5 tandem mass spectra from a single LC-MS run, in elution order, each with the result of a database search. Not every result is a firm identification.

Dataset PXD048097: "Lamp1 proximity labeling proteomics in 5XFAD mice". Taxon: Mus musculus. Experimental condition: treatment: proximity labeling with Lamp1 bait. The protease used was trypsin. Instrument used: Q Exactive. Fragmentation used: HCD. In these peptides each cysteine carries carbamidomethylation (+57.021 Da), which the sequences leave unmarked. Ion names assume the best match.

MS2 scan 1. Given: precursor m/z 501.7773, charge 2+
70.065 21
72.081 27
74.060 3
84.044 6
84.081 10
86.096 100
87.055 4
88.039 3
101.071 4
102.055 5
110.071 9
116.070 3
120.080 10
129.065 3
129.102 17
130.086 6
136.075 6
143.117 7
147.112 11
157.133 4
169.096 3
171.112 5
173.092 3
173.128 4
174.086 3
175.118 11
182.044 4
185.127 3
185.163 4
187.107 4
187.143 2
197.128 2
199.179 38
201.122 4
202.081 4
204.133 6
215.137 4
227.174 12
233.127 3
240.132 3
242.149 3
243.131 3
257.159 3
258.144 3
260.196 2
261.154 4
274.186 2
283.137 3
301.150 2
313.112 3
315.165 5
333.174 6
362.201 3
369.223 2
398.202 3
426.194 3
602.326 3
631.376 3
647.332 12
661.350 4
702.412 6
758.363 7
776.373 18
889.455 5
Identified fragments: none made
ID: no peptide assigned
Neutral mass: 1001.540 Da

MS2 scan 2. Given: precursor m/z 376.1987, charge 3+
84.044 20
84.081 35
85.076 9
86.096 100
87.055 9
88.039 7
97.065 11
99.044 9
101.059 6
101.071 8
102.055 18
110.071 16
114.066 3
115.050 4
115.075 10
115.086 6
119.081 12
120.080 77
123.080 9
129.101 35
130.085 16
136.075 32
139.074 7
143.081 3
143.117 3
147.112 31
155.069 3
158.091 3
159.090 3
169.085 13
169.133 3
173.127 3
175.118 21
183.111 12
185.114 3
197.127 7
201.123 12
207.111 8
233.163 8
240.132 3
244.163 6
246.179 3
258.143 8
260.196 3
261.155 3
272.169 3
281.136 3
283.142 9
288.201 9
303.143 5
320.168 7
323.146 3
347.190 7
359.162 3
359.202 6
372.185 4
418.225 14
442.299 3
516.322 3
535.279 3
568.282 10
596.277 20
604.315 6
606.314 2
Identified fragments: immonium E-H2O = 84.04, immonium K-NH3 = 84.08, immonium L/I = 86.10, immonium E = 102.06, int(AA-CO) = 115.09, immonium F = 120.08, y1-H2O = 129.10, y1-NH3 = 130.09, immonium Y = 136.08, int(AA) = 143.08, y1 = 147.11, y2-H2O = 258.14, b2-NH3 = 303.14, b2 = 320.17, y3 = 347.19, y4 = 418.23, a4 = 568.28, b4 = 596.28
ID: YRFEIAAEK, more likely than not
Neutral mass: 1125.574 Da

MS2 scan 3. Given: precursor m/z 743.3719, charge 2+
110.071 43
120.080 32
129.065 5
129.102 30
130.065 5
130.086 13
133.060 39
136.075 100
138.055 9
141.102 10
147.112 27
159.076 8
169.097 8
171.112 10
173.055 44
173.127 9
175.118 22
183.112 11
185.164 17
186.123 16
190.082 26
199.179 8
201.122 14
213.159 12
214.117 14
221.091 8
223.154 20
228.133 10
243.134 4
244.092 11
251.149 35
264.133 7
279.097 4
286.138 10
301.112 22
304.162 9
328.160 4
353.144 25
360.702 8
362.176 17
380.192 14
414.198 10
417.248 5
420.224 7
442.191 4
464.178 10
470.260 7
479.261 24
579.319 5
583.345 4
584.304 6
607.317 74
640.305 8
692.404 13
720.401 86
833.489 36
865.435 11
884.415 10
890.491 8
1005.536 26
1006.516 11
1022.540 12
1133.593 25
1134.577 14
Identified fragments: none made
ID: no confident match
Neutral mass: 1484.729 Da

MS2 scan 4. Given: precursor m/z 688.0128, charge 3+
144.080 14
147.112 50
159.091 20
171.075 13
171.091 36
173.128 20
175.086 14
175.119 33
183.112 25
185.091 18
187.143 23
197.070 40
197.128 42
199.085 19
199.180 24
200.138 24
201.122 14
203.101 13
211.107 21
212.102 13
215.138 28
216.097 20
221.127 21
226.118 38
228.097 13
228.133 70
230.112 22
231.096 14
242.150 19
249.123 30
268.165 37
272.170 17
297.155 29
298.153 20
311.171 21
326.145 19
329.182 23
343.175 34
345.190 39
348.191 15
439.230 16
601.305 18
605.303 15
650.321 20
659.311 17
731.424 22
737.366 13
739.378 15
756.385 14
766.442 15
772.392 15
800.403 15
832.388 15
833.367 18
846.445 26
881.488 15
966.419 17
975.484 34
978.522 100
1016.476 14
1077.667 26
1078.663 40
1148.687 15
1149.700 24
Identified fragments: none made
ID: none found
Neutral mass: 2061.017 Da

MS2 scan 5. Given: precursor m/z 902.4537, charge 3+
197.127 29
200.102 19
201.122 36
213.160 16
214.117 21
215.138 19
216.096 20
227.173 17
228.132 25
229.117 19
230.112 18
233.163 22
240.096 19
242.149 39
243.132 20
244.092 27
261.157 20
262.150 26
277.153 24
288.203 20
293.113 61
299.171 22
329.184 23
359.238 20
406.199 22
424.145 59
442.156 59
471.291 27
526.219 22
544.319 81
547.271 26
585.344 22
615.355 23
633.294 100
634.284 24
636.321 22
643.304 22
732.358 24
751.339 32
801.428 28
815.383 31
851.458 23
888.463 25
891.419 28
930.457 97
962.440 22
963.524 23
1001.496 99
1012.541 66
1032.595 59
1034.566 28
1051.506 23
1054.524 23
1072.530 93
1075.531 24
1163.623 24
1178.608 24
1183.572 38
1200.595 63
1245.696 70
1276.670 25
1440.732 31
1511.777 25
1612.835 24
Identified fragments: none made
ID: no reliable match
Neutral mass: 2704.339 Da